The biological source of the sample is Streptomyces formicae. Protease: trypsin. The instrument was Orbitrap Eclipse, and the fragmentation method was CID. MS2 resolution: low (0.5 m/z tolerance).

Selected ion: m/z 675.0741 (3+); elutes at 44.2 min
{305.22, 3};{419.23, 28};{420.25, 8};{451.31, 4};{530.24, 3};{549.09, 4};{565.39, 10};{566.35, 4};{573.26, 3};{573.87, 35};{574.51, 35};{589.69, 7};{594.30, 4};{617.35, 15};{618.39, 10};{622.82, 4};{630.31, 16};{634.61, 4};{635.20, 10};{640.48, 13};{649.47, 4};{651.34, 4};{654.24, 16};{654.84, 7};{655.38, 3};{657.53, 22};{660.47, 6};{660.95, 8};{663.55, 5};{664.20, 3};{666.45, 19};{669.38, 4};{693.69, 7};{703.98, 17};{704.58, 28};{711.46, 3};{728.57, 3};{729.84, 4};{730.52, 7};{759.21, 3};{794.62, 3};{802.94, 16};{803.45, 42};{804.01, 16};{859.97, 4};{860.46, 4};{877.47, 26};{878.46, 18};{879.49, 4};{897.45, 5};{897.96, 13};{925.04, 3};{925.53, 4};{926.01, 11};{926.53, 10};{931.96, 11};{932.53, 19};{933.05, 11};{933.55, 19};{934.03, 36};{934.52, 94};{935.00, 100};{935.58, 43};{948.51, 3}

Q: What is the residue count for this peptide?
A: A total of 11 residues.

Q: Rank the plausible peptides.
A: (tmtpro)-NPTPK(tmtpro)PNTGGK(tmtpro) - 99%

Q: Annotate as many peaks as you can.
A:
m/z 803.45: y10^2
m/z 573.87: b5^2
m/z 419.23: b1
m/z 877.47: y6
m/z 666.45: y4
m/z 878.46: y6 isotope
m/z 703.98: y8^2
m/z 617.35: b3
m/z 565.39: y3
m/z 420.25: b1 isotope
m/z 566.35: y3 isotope
m/z 451.31: y1

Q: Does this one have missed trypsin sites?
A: Missed sites: 0.

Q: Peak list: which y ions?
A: y1, y3, y4, y6, y8 and y10.

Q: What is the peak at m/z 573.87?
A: m/z 573.87 = b5^2; the first 5 residues (NPTPK), charge 2+.